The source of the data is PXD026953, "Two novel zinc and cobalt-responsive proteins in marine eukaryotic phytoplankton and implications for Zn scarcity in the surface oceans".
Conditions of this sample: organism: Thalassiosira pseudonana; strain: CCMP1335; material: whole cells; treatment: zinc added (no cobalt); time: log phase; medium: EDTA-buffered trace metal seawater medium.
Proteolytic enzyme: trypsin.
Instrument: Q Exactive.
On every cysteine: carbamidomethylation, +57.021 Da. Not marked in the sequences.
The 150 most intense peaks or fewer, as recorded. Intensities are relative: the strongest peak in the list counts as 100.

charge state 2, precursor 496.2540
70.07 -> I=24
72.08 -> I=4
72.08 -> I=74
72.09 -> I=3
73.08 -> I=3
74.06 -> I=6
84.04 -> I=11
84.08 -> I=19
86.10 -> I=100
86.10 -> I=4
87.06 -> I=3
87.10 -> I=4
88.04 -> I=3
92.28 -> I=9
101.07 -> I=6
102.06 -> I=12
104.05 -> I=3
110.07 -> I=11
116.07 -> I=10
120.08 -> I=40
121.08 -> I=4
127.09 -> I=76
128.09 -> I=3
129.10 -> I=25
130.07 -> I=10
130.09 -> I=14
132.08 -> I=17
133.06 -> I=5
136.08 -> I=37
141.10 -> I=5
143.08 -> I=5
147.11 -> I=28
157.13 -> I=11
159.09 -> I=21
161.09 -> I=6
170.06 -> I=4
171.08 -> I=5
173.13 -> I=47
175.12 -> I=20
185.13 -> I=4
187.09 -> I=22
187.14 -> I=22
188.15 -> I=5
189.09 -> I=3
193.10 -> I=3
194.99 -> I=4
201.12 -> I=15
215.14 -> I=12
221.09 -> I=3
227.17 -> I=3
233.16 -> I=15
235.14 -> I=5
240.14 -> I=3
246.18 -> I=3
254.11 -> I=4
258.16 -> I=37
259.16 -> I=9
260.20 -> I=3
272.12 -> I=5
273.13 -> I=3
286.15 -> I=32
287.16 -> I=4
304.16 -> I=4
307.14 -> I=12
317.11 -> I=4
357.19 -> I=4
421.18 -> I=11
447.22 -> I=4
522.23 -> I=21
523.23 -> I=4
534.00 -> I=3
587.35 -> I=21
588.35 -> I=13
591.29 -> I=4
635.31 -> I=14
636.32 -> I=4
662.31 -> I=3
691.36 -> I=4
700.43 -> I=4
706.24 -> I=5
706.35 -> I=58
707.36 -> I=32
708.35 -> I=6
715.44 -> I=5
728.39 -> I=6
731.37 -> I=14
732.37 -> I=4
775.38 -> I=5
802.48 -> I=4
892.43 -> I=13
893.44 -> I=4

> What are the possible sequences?
VWALTNCK (0.99)

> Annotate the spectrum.
147.11 y1
307.14 y2
421.18 y3
522.23 y4
635.31 y5
706.35 y6
892.43 y7
286.15 b2
357.19 b3
129.10 y1-H2O
130.09 y1-NH3
258.16 a2
72.08 Imm-V
74.06 Imm-T
84.08 Imm-K-NH3
86.10 Imm-L/I
87.06 Imm-N
159.09 Imm-W
73.08 Imm-V 13C
87.10 Imm-L/I 13C
259.16 a2 13C
287.16 b2 13C
523.23 y4 13C
636.32 y5 13C
707.36 y6 13C
893.44 y7 13C

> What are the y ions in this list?
y1, y2, y3, y4, y5, y6 and y7.